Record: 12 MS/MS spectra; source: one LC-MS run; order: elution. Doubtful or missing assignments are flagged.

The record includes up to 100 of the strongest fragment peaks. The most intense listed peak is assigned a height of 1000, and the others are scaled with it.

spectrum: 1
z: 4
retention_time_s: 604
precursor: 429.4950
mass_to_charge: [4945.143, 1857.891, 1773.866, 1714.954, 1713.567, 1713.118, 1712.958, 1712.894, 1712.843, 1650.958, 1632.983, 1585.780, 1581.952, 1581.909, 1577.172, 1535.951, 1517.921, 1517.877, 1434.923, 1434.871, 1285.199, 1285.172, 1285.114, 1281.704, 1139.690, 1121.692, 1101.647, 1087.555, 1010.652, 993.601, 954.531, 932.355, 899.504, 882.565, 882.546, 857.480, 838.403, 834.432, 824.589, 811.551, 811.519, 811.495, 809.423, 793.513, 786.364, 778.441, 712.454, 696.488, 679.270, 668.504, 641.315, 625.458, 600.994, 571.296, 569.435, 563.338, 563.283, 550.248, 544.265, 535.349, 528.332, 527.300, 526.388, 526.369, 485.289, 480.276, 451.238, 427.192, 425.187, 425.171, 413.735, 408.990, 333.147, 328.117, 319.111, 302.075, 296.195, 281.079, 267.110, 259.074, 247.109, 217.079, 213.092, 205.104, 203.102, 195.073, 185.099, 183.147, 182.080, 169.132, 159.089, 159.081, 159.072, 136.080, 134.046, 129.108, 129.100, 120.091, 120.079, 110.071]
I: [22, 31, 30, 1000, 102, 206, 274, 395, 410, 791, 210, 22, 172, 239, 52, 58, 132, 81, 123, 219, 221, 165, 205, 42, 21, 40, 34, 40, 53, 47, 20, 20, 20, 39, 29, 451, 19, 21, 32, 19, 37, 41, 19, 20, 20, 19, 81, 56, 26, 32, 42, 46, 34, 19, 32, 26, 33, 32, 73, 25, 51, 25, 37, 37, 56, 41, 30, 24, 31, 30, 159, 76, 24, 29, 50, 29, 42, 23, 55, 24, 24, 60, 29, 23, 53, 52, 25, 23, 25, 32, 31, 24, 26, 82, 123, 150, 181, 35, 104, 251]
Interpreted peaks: none
Possible peptides: unassigned

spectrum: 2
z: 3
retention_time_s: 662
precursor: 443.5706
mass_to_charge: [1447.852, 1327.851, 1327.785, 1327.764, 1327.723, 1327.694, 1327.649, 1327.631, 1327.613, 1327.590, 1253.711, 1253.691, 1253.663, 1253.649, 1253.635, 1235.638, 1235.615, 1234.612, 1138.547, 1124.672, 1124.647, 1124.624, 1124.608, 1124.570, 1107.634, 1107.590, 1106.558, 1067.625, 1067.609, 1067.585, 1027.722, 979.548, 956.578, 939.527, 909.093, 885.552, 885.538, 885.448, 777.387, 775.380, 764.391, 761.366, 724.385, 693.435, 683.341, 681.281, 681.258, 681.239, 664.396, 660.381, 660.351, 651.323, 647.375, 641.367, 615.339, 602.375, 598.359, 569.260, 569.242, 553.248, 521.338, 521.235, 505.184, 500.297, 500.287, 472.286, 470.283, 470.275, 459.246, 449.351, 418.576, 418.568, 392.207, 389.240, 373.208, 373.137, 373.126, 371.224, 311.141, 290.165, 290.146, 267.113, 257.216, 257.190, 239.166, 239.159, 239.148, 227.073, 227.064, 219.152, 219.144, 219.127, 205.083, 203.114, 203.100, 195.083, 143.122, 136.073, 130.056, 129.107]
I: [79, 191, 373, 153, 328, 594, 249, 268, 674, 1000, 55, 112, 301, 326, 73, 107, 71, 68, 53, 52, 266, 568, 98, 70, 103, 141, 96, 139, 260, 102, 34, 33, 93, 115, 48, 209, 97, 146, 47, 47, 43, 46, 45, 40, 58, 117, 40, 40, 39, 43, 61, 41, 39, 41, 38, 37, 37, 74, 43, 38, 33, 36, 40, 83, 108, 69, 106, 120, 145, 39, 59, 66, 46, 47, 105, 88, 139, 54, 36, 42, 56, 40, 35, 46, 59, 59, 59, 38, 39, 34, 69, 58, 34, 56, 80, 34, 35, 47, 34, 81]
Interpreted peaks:
205.083 → y2 +EG
505.184 → y5 +DQG
257.190 → b2 +KK
129.107 → b2++
598.359 → b5 +FHG
939.527 → b8 +ILD
470.275 → b8++
1067.609 → b9 +Q
1124.624 → b10 +G
1253.663 → b11 +E
373.137 → y4-NH3
693.435 → b6-H2O
1107.590 → b10-NH3
1235.638 → b11-H2O
Possible peptides:
  KKFHGILDQGEG | 0.55

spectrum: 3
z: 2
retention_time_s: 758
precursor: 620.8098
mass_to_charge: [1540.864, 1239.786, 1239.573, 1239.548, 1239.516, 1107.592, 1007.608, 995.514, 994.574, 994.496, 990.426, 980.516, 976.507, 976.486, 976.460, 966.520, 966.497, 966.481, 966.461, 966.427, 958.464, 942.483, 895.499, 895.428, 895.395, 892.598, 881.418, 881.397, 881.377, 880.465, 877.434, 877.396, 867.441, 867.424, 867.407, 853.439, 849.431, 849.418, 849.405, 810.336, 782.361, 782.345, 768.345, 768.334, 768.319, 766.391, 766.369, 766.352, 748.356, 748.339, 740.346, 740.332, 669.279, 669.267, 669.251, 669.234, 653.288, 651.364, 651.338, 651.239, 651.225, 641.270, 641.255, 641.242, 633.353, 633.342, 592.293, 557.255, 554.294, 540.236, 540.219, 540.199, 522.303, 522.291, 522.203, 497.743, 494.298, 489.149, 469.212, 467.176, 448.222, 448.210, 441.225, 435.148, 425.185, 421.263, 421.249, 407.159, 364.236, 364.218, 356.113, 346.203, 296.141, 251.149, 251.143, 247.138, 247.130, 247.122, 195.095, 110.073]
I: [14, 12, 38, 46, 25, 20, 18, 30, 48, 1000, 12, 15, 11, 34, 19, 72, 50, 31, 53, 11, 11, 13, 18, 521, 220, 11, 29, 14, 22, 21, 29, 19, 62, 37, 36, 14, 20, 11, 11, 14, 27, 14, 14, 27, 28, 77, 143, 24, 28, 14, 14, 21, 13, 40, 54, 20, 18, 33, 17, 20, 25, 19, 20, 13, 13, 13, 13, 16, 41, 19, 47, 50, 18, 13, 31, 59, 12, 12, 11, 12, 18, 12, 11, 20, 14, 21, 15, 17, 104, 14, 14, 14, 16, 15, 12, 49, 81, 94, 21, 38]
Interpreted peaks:
247.130 → y2 +ID
346.203 → y3 +V
877.396 → y8
364.236 → b3 +IIH
421.249 → b4 +G
522.303 → b5 +T
651.338 → b6 +E
766.369 → b7 +D
895.428 → b8 +E
448.210 → b8++
994.496 → b9 +V
497.743 → b9++
1107.592 → b10 +I
554.294 → b10++
633.342 → b6-H2O
748.356 → b7-H2O
976.486 → b9-H2O
867.424 → a8
966.497 → a9
251.149 → int IH
296.141 → int HGT
425.185 → int HGTE
110.073 → imm H
995.514 → b9 iso1
Possible peptides:
  IIHGTEDEVID | 0.95

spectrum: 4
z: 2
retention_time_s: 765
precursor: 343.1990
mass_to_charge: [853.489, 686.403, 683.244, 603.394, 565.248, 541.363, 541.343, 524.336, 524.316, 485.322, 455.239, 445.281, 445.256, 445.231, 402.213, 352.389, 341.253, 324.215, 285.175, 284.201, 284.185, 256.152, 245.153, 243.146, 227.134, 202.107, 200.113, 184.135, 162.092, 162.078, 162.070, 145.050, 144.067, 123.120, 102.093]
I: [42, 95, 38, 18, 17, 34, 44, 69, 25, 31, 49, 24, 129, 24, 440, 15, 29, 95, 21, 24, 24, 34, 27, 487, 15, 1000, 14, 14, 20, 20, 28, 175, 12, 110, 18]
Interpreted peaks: none
Possible peptides: no reliable match

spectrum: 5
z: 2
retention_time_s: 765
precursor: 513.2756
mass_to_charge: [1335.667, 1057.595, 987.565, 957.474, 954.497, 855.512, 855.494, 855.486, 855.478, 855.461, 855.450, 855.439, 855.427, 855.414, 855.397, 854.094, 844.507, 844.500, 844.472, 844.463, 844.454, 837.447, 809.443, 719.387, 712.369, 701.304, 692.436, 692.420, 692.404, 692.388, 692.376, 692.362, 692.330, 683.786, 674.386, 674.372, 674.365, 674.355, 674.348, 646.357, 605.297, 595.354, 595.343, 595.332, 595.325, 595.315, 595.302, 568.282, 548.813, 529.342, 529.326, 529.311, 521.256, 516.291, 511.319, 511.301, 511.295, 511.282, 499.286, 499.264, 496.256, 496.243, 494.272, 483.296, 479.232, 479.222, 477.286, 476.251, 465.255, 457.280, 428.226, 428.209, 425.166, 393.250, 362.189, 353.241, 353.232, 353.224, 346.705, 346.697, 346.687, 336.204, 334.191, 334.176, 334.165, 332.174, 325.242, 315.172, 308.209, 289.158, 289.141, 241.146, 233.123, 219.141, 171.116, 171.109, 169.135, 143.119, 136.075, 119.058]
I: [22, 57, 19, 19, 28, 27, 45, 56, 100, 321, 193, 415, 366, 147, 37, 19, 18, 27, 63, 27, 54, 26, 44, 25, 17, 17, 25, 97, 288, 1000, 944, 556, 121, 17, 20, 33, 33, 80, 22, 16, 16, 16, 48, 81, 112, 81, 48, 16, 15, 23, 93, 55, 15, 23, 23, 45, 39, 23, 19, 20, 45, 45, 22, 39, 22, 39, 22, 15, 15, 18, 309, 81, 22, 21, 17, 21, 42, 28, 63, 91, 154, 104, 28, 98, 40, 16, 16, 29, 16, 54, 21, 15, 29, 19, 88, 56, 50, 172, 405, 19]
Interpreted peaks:
496.256 → y4
595.315 → y5 +V
692.376 → y6 +P
346.687 → y6++
855.439 → y7 +Y
428.226 → y7++
954.497 → y8 +V
171.116 → b2 +AV
334.176 → b3 +Y
844.472 → b8
479.222 → y4-NH3
289.158 → y5-H2O++
674.365 → y6-H2O
837.447 → y7-H2O
143.119 → a2
353.232 → int PVR
511.301 → int PVRSA
516.291 → int YPVR
136.075 → imm Y
Possible peptides:
  AVYPVRSAY | 0.95

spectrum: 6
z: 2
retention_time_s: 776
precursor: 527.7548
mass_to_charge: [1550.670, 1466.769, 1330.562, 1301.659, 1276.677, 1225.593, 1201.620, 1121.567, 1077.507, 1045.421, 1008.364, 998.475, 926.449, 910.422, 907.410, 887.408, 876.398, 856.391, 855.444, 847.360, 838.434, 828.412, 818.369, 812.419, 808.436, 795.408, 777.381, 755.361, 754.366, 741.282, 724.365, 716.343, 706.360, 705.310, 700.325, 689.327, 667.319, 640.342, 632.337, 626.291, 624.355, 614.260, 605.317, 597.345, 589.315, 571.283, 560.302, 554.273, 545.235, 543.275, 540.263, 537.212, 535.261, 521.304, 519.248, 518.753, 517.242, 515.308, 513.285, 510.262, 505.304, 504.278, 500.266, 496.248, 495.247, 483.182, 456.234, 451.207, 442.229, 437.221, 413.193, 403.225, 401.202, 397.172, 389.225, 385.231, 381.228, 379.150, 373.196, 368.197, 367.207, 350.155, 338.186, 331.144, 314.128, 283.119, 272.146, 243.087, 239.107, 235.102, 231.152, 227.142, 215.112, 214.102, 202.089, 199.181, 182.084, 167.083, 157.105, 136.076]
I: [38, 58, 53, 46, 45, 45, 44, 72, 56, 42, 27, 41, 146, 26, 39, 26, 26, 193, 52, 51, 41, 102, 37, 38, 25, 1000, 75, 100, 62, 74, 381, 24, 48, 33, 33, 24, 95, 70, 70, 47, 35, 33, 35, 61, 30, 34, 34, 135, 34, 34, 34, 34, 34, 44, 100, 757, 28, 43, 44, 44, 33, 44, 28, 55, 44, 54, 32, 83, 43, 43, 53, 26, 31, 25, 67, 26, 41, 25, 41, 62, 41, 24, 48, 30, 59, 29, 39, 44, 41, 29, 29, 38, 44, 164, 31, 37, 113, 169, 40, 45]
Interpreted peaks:
182.084 → y1 +Y
554.273 → y4 +RDT
724.365 → y6 +GL
795.408 → y7 +A
926.449 → y8 +M
331.144 → b3 +QMA
437.221 → b8++
706.360 → y6-H2O
777.381 → y7-H2O
243.087 → b2-NH3
314.128 → b3-NH3
640.342 → b6-NH3
754.366 → b7-H2O
755.361 → b7-NH3
855.444 → b8-H2O
856.391 → b8-NH3
518.753 → precursor-H2O++
519.248 → precursor-NH3++
373.196 → int MAGL
136.076 → imm Y
Possible peptides:
  QMAGLRDTY | 0.99

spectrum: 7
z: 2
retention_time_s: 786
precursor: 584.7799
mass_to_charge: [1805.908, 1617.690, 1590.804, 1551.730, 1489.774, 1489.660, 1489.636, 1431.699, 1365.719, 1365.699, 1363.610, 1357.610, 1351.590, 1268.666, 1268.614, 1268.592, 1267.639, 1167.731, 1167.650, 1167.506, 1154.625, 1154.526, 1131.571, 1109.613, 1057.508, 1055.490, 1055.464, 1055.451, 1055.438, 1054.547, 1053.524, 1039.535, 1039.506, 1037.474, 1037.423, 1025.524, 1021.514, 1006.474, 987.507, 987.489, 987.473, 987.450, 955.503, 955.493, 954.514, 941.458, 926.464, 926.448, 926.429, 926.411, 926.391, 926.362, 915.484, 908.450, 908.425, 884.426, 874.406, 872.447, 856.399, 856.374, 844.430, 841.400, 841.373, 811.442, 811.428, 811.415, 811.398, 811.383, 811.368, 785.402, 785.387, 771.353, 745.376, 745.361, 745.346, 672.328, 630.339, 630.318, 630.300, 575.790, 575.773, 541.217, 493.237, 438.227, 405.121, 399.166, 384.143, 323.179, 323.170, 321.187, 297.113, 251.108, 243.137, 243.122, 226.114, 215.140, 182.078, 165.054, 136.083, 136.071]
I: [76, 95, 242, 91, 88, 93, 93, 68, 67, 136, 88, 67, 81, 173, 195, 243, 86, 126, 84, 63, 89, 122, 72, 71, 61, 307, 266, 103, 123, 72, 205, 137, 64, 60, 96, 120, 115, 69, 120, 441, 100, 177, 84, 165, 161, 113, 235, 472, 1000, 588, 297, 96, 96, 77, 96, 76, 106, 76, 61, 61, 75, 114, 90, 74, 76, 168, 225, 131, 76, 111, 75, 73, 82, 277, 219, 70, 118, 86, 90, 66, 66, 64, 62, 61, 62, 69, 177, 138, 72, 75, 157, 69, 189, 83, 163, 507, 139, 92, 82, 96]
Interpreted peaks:
182.078 → y1 +Y
297.113 → y2 +D
384.143 → y3 +S
811.398 → y7
926.429 → y8 +D
1055.464 → y9 +E
243.137 → b2 +LE
672.328 → b6
785.402 → b7 +L
872.447 → b8 +S
987.473 → b9 +D
908.425 → y8-H2O
1037.474 → y9-H2O
215.140 → a2
575.773 → precursor-H2O++
Possible peptides:
  LEDGRTLSDY | 0.95

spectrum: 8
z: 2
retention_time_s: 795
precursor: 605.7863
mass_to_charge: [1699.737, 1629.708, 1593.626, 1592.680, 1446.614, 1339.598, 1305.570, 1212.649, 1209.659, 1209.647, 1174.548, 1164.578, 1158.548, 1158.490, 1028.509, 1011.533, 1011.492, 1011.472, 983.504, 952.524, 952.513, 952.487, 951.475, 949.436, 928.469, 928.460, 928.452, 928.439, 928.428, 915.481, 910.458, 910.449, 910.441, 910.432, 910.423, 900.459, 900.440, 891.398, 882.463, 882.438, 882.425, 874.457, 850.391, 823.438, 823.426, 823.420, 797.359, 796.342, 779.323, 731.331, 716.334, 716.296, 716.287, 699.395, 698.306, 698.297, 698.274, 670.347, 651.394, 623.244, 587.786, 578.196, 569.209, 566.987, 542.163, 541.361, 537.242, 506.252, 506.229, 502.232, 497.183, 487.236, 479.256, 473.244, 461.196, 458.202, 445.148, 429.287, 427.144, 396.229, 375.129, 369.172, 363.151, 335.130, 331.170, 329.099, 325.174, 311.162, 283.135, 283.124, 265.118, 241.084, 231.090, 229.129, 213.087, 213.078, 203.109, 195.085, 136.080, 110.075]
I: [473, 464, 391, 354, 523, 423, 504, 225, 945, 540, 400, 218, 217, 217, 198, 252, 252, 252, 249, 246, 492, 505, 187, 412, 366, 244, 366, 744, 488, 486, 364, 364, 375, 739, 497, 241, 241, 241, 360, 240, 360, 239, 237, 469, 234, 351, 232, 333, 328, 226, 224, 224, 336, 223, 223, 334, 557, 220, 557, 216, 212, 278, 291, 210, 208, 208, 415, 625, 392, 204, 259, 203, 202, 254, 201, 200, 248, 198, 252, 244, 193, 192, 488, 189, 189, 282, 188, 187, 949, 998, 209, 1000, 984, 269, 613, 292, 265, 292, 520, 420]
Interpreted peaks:
283.124 → y2 +TY
651.394 → y5 +RVI
823.426 → y7 +GD
952.487 → y8 +E
445.148 → b4
716.287 → b6 +DR
928.439 → b8 +VI
265.118 → y2-H2O
241.084 → b2-H2O
427.144 → b4-H2O
542.163 → b5-H2O
698.274 → b6-H2O
797.359 → b7-H2O
910.423 → b8-H2O
1011.472 → b9-H2O
506.252 → b9-H2O++
231.090 → a2
900.440 → a8
458.202 → int EGDR
Possible peptides:
  EEEGDRVITY | 0.95

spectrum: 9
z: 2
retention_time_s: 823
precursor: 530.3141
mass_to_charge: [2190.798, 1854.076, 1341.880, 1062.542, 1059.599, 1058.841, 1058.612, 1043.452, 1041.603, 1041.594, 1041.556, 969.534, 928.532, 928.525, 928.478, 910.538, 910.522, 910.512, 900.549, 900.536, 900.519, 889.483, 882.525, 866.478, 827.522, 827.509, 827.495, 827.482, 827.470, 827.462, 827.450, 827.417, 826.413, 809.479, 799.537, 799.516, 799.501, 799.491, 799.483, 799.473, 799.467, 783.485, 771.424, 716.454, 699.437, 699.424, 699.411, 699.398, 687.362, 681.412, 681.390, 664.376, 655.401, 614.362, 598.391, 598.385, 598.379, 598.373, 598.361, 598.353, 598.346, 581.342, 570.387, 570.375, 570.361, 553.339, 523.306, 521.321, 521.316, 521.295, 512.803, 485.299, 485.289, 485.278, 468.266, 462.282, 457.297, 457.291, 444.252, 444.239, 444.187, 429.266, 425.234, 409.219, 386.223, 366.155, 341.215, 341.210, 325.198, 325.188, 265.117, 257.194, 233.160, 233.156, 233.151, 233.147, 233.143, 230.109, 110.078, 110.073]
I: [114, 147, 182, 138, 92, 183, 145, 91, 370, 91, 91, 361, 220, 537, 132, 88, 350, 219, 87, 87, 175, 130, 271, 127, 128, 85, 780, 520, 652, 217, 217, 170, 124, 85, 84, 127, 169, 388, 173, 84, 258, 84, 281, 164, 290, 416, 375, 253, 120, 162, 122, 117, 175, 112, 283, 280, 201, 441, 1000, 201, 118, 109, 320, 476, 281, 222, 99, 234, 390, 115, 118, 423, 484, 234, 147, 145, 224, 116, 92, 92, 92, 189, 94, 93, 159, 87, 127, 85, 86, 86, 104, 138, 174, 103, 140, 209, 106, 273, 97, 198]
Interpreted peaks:
233.151 → y2 +TL
386.223 → b3 +RTQ
485.278 → b4 +V
598.373 → b5 +I
699.411 → b6 +T
827.470 → b7 +Q
928.525 → b8 +T
444.239 → y4-H2O
468.266 → b4-NH3
581.342 → b5-NH3
681.412 → b6-H2O
341.210 → b6-H2O++
809.479 → b7-H2O
910.512 → b8-H2O
457.291 → a4
570.375 → a5
799.483 → a7
900.536 → a8
521.316 → precursor-H2O++
Possible peptides:
  RTQVITQTL | 0.95

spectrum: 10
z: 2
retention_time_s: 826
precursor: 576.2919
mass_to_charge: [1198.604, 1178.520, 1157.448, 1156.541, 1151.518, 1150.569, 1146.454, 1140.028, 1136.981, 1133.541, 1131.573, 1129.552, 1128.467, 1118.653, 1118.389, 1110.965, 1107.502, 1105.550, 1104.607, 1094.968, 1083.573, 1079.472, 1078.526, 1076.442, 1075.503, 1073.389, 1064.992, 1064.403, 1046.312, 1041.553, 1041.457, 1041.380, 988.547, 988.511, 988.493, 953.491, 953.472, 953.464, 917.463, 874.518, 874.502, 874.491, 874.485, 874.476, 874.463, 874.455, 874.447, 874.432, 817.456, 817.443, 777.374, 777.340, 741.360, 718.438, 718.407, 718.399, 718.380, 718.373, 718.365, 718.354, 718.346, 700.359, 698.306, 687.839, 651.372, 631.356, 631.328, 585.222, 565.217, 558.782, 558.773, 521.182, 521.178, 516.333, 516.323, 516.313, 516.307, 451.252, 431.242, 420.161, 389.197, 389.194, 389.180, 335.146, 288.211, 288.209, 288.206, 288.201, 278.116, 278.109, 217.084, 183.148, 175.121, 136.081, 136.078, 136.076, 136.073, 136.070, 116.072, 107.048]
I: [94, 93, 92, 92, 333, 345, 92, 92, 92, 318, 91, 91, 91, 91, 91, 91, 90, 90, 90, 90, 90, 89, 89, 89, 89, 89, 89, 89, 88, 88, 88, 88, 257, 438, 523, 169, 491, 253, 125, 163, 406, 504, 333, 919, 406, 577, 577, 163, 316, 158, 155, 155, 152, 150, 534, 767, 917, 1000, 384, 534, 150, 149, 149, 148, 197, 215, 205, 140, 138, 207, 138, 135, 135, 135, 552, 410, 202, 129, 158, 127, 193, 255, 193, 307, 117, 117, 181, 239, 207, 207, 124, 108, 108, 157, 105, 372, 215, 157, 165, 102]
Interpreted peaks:
175.121 → y1 +R
288.201 → y2 +L
516.313 → y4 +VE
631.328 → y5 +D
718.373 → y6 +S
817.443 → y7 +V
874.463 → y8 +G
988.511 → y9 +N
278.116 → b2 +YN
335.146 → b3 +G
700.359 → y6-H2O
136.076 → imm Y
Possible peptides:
  YNGVSDVELR | 0.99

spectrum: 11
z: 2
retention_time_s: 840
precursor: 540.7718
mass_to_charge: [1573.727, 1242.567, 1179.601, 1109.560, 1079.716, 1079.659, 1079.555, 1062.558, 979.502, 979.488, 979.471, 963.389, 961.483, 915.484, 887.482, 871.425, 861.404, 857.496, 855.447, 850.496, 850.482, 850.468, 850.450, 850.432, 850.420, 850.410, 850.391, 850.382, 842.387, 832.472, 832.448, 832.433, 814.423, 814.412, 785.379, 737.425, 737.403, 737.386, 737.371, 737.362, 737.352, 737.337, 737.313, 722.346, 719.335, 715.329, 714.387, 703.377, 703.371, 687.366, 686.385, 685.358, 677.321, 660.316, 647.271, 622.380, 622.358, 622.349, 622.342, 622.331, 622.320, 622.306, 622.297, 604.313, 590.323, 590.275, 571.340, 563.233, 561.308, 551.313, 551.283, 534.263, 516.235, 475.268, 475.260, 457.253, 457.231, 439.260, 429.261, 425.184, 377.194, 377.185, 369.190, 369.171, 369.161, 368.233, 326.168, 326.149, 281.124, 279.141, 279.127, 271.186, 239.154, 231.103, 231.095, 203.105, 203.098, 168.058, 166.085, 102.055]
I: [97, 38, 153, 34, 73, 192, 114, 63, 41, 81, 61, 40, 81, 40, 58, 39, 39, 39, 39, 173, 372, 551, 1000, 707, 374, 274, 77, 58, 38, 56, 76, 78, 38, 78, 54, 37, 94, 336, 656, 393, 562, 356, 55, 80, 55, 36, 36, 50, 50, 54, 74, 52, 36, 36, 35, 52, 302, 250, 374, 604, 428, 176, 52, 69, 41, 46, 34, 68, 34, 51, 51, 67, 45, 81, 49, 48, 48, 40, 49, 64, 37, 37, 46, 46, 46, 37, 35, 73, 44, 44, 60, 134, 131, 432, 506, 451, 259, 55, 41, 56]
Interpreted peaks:
166.085 → y1 +F
551.283 → y5
622.331 → y6 +A
737.362 → y7 +D
369.190 → y7++
850.450 → y8 +I
979.488 → y9 +E
231.095 → b2 +TE
814.412 → b8
915.484 → b9 +T
377.185 → y4-H2O
534.263 → y5-NH3
604.313 → y6-H2O
719.335 → y7-H2O
832.433 → y8-H2O
961.483 → y9-H2O
326.168 → b3-H2O
203.105 → a2
102.055 → imm E
Possible peptides:
  TEIDARAGTF | 0.98

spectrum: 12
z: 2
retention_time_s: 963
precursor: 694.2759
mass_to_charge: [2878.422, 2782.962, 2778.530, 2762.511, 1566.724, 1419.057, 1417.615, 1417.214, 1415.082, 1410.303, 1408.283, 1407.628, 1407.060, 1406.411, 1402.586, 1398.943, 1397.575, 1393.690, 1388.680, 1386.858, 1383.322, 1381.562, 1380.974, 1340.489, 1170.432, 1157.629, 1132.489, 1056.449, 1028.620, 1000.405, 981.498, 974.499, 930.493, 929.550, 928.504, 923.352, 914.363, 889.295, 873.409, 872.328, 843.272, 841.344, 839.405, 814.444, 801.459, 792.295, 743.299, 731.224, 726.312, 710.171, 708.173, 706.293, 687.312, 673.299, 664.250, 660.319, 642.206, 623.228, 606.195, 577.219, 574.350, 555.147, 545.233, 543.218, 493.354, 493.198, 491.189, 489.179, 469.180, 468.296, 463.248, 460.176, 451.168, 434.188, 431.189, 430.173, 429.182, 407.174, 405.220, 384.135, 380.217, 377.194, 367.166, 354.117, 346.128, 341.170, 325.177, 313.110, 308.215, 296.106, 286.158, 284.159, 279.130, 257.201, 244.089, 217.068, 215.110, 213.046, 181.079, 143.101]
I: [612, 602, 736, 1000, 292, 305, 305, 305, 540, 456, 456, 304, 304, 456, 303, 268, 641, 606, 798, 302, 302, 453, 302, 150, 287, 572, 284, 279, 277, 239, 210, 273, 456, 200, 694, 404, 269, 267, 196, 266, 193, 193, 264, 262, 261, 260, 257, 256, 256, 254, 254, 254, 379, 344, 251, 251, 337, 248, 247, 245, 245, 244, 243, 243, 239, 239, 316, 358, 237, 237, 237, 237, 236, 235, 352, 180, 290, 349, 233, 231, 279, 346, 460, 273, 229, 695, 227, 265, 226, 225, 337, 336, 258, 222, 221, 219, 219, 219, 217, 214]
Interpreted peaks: none
Possible peptides: no reliable match

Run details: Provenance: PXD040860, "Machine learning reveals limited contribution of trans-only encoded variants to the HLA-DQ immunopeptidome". The analysed material came from Homo sapiens. These are peptides measured without any protease digest. Analysis was carried out on TripleTOF 5600.